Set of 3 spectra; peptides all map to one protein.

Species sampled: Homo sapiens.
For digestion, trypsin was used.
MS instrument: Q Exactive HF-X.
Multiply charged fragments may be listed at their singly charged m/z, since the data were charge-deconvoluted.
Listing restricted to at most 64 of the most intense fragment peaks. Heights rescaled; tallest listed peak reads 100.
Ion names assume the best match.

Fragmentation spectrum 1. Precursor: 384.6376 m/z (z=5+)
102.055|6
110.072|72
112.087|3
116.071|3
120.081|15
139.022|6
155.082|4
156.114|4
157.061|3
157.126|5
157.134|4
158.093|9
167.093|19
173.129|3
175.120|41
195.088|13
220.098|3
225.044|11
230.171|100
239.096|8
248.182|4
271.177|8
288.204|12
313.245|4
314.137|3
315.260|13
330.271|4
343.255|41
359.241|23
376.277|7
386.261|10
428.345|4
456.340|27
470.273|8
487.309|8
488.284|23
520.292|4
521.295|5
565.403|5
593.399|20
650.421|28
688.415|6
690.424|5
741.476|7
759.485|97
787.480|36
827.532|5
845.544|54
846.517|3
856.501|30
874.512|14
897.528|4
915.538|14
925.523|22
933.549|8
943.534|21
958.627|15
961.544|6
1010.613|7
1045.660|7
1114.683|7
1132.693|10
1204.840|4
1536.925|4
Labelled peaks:
mz,ion
175.120,y1 +R
288.204,y2 +L
359.241,y3 +A
488.284,y4 +E
845.544,y5 +K(+229.16)
958.627,y6 +L
1045.660,y7 +S
1132.693,y8 +S
343.255,b1 +(+229.16)-L
456.340,b2 +L
593.399,b3 +H
650.421,b4 +G
787.480,b5 +H
874.512,b6 +S
961.544,b7 +S
158.093,y1-17
271.177,y2-17
470.273,y4-18
827.532,y5-18
1114.683,y8-18
856.501,b6-18
943.534,b7-18
315.260,a1
428.345,a2
565.403,a3
759.485,a5
846.517,a6
933.549,a7
167.093,int(HG-28)
195.088,int(HG)
487.309,int(K(+229.16)E)
102.055,imm. E
110.072,imm. H
112.087,imm. R-17
230.171,intact tag
Sequence: (+229.16)-LLHGHSSLK(+229.16)EALR (prob. 99%)

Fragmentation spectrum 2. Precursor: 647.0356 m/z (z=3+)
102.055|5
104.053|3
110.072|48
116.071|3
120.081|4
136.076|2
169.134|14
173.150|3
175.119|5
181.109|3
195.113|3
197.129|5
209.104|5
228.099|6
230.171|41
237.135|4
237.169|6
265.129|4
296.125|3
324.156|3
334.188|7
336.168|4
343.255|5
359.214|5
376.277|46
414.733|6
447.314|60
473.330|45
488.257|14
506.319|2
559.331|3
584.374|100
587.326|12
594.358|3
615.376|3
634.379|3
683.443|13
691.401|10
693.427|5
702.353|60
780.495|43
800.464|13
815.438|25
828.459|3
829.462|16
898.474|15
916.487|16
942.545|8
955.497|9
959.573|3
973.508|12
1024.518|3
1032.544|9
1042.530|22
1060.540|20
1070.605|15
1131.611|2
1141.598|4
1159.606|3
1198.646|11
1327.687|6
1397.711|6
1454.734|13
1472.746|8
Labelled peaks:
mz,ion
376.277,y1 +K(+229.16)
447.314,y2 +A
584.374,y3 +H
683.443,y4 +V
780.495,y5 +P
359.214,b1 +(+229.16)-E
488.257,b2 +E
587.326,b3 +V
702.353,b4 +D
815.438,b5 +L
916.487,b6 +T
973.508,b7 +G
1060.540,b8 +S
1159.606,b9 +V
898.474,b6-18
955.497,b7-18
1042.530,b8-18
1141.598,b9-18
559.331,a3
1032.544,a8
1131.611,a9
169.134,int(VP-28)
181.109,int(HA-28)
197.129,int(VP)
209.104,int(HA)
237.135,int(VH)
334.188,int(PVH)
102.055,imm. E
110.072,imm. H
230.171,intact tag
Sequence: (+229.16)-EEVDLTGSVPVHAK(+229.16) (prob. 99%)

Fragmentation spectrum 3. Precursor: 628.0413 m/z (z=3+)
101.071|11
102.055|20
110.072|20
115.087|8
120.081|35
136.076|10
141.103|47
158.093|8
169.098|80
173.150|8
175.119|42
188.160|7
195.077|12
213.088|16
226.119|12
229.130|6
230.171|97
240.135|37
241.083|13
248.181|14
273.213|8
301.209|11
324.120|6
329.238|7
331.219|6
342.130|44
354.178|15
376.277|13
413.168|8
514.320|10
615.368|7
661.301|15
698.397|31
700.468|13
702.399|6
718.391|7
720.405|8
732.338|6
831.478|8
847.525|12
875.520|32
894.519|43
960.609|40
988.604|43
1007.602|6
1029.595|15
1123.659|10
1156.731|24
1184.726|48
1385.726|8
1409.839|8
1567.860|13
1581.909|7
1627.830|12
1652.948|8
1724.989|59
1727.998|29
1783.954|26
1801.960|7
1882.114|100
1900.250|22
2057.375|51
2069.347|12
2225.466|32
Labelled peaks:
mz,ion
175.119,y1 +R
698.397,y6
894.519,y8 +PV
1007.602,y9 +I
1581.909,y12 +C(+57.02)GK(+229.16)
301.209,b1 +(+229.16)-A
875.520,b4 +C(+57.02)GK(+229.16)
988.604,b5 +I
1184.726,b7 +PV
1409.839,b9 +PQ
158.093,y1-17
229.130,y2-17
273.213,a1
847.525,a4
960.609,a5
1156.731,a7
1882.114,parent
354.178,int(PQQ)
101.071,imm. Q
230.171,intact tag
Sequence: (+229.16)-AC(+57.02)GK(+229.16)IPVPQQVAR (prob. 99%)

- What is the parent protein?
  Leucine--tRNA ligase, mitochondrial (LARS2, Q15031).

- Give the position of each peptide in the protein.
  LLHGHSSLKEALR (320-332), EEVDLTGSVPVHAK (615-628), ACGKIPVPQQVAR (849-861).

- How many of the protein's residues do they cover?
  They cover 4% of the protein, 40 of its 903 residues.